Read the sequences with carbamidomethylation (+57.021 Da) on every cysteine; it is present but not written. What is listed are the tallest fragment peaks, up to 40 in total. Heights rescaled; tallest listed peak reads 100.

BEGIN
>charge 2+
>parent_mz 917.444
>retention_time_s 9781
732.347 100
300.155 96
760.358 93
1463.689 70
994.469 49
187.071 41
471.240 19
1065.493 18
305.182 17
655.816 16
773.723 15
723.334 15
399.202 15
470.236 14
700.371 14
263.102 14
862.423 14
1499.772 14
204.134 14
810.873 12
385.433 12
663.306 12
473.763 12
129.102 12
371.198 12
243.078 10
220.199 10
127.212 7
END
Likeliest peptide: DALAPGPFASFPN[+0.9840]GWTGK [very strong]
Calculated monoisotopic mass: 1832.8733 Da
Explained intensity: 77%
Bonds covered: 9 of 17
Source protein: Histone-lysine N-methyltransferase 2B (KMT2B, Q9UMN6)
Protein positions: 1144-1161
Organism: Homo sapiens
Peak labels: 204.134 (y2), 305.182 (y3), 663.306 (y6), 760.358 (y7), 994.469 (y9), 1065.493 (y10), 1463.689 (y14), 732.347 (y14(2+)), 187.071 (b2), 300.155 (b3), 371.198 (b4), 129.102 (y1-18), 723.334 (y14-18(2+)), 399.202 (internal PGPF), 470.236 (internal PGPFA)

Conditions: Derived from Homo sapiens. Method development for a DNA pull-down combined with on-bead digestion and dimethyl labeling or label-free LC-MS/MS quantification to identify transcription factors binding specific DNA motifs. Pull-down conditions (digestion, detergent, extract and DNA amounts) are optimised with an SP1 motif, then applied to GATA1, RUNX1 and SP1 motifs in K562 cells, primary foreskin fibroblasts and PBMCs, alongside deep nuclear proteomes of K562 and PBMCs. The sample: strain: K562; treatment: none (nuclear proteome); extract: nuclear extract, FASP digest; method: label-free, SAX fractionation; fraction: SAX pH 4. Digestion: trypsin. The spectra were recorded with HCD fragmentation.